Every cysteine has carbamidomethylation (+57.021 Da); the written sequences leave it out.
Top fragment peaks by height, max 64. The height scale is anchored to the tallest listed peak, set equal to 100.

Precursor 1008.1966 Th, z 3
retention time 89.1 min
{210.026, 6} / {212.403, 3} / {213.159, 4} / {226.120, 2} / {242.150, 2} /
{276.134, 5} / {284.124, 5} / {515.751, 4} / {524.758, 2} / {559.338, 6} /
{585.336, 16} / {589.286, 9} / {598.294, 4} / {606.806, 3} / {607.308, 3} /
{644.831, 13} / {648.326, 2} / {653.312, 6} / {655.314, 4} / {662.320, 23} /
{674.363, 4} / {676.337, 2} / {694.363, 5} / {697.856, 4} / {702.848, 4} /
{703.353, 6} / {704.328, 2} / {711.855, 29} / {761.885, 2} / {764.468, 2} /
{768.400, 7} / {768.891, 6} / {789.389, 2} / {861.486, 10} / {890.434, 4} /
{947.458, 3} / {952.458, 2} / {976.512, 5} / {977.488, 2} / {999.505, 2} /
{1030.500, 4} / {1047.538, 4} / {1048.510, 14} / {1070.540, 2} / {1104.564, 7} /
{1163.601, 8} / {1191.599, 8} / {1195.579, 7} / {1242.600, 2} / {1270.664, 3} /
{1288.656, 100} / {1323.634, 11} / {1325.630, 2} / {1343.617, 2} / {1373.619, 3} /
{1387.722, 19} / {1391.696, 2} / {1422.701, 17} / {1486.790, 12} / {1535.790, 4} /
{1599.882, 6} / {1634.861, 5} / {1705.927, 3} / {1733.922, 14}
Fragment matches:
y5: 585.34
y7 +YI: 861.49
y8 +D: 976.51
y10 +GA: 1104.56
y11 +S: 1191.60
y12 +P: 1288.66
y12++: 644.83
y13 +V: 1387.72
y13++: 694.36
y14 +V: 1486.79
y15 +I: 1599.88
b5: 559.34
b6 +D: 674.36
b7 +D: 789.39
b8 +T: 890.43
b9 +G: 947.46
b10 +T: 1048.51
b10++: 524.76
b11 +F: 1195.58
b11++: 598.29
b12 +Q: 1323.63
b12++: 662.32
b13 +V: 1422.70
b13++: 711.86
b14 +I: 1535.79
b14++: 768.40
b15 +V: 1634.86
b16 +V: 1733.92
b10-H2O: 1030.50
b10-H2O++: 515.75
b11-H2O++: 589.29
b12-H2O++: 653.31
b13-H2O++: 702.85
a16: 1705.93
VI internal: 213.16
FQ internal: 276.13
b13-H2O++ isotope: 703.35
Peptide: RAFAIDDTGTFQVIVVPSGADYIPALER picked at isotope +1, strong, 90%
Molecular formula: C137H213N35O42; Monoisotopic mass: 3020.5607 Da; Explained intensity: 84%; Backbone bonds with an ion: 17 of 27; Protein's organism: Homo sapiens; Observed mass: 3021.568 Da (M+1 peak); Order taken from the database: R1-I5, G19-A20, Y22-I23, P24-R28

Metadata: The specimen is from Homo sapiens. Sample details: material: lung tissue; clinical group: adjacent non-malignant lung tissue; method: nanoLC-MS/MS, Q Exactive Plus, data-dependent, label-free. Proteins were cut into peptides with trypsin. The data were collected using HCD fragmentation.